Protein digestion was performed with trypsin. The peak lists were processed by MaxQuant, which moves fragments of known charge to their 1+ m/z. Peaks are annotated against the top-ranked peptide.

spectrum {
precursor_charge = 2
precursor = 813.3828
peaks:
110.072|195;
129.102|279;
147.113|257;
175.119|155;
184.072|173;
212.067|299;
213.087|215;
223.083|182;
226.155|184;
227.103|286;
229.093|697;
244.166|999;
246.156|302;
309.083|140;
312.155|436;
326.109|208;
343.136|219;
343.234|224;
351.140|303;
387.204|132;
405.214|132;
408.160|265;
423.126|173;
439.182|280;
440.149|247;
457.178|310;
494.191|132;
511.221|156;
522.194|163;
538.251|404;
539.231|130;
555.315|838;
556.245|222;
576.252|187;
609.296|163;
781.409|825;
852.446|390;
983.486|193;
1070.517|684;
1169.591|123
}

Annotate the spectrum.
m/z 244.166: y2
m/z 555.315: y5
m/z 781.409: y7
m/z 229.093: b2
m/z 1070.517: y10
m/z 312.155: internal-PDV
m/z 538.251: internal-PEPDV
m/z 852.446: y8
m/z 457.178: b4
m/z 212.067: b2-17
m/z 227.103: internal-PE
m/z 439.182: internal-PEPD
m/z 129.102: y1-18
m/z 147.113: y1
m/z 440.149: b4-17
m/z 343.234: y3
m/z 556.245: b5
m/z 343.136: b3
m/z 213.087: internal-PD
m/z 326.109: b3-17
m/z 983.486: y9
m/z 226.155: y2-18
m/z 1169.591: y11

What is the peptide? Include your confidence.
NNNNVSMAPEPDVPK [99%]

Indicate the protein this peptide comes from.
SFRICE_011917 (SFRICE_011917, A0A2H1WG89, Spodoptera frugiperda), residues 389 to 403 (shared; other genes: 1).

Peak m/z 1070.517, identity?
m/z 1070.517 is identified as y10, representing the last 10 residues (SMAPEPDVPK), charge 1+.